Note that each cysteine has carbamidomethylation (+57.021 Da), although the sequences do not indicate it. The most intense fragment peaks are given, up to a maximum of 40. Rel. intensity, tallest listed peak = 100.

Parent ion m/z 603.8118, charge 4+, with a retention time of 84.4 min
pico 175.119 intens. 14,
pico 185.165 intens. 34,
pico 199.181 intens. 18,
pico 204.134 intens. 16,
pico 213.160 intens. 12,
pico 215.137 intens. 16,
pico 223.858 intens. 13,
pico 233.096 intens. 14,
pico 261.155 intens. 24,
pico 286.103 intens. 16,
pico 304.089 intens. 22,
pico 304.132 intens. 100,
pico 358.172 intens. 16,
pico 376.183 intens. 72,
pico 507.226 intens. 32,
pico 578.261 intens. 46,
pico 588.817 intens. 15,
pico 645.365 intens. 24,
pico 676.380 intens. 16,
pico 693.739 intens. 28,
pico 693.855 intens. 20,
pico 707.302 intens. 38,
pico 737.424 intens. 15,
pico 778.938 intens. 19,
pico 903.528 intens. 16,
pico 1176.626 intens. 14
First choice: LADLIERDHLLLATMEAMN[+0.9840]GGK
Chance of being right: 90%
Modified residues: deamidation on N19
Formula: C103H174N28O34S2
Precursor mass error: -0.3 ppm
Explained intensity: 67%
Bond coverage: 9 of 21
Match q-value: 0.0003
Protein match: Aldehyde dehydrogenase 1A1 (ALDH1A1, P48644)
Protein positions: 92-113
Order taken from the database: L1-L10, L12-A13, T14-M15, G21-K22
Annotated peaks: 204.134 -> y2, 233.096 -> int TM, 261.155 -> y3, 304.132 -> int ATM, 358.172 -> y4-H2O, 376.183 -> y4, 507.226 -> y5, 578.261 -> y6, 588.817 -> b10++, 645.365 -> b11++, 707.302 -> y7, 737.424 -> b13++, 778.938 -> b14-H2O++, 1176.626 -> b10

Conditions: Source species: Bos taurus. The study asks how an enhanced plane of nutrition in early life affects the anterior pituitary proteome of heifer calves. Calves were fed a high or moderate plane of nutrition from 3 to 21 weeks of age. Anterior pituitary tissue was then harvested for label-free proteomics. Digestion protease: trypsin. MS instrument: Q Exactive HF | fragmentation: HCD.